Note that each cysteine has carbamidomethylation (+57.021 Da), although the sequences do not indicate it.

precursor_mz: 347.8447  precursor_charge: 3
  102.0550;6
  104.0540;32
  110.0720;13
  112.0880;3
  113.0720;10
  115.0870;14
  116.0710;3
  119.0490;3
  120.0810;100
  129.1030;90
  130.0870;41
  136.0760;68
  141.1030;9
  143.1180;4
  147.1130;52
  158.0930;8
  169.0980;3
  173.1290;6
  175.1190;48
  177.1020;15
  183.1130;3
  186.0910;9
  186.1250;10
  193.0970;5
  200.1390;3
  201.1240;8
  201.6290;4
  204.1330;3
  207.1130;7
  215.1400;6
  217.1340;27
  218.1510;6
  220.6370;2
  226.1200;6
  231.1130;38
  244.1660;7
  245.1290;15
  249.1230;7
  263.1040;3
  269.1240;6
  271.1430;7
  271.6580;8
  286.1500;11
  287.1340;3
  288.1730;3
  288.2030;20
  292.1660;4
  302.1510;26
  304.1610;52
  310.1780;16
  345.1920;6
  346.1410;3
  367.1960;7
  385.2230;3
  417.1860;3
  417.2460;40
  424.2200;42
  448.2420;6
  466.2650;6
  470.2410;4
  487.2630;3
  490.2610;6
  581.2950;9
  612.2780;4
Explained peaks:
| m/z | ion |
|---|---|
| 104.0540 | immonium M |
| 120.0810 | immonium F |
| 129.1030 | y1-H2O |
| 130.0870 | y1-NH3 |
| 136.0760 | immonium Y |
| 147.1130 | y1 |
| 169.0980 | b2-NH3 |
| 186.1250 | b2 |
| 207.1130 | b4-NH3++ |
| 292.1660 | y2-H2O |
| 302.1510 | internal PFG |
| 310.1780 | y2 |
| 367.1960 | y3 |
| 424.2200 | y4 |
| 470.2410 | b5-NH3 |
| 487.2630 | b5 |
| 612.2780 | y6 |
Best candidate: GKPFGMGGYK (0.99)
Formula: C48H72N12O12S
Mass error: +0.9 ppm
Intensity explained: 51%
Cleavages seen: 7 of 9
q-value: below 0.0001
Organism: Neurospora crassa
Observed mass: 1040.512 Da
Order taken from the database: G1-K2, P3-F4

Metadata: Sample species: Neurospora crassa. The study asks how Neurospora crassa changes protein phosphorylation in the first minutes after sensing plant cell wall-related sugars. Sucrose-grown wild-type mycelium was starved briefly, then shifted for 2 min to D-galacturonic acid plus L-rhamnose, D-glucose, D-xylose, cellobiose or glucomannodextrins, or kept for 1 h without carbon, with 4 biological replicates. Global proteome and IMAC-enriched phosphoproteome were measured label-free. Conditions of this sample: strain: FGSC 2489; genotype: wild type; medium: Vogel's salts, pre-grown on 2% sucrose; treatment: D-galacturonic acid + L-rhamnose; dose: 1 mM each; time: 2 minute. Proteins were proteolysed with trypsin. Run on Q Exactive.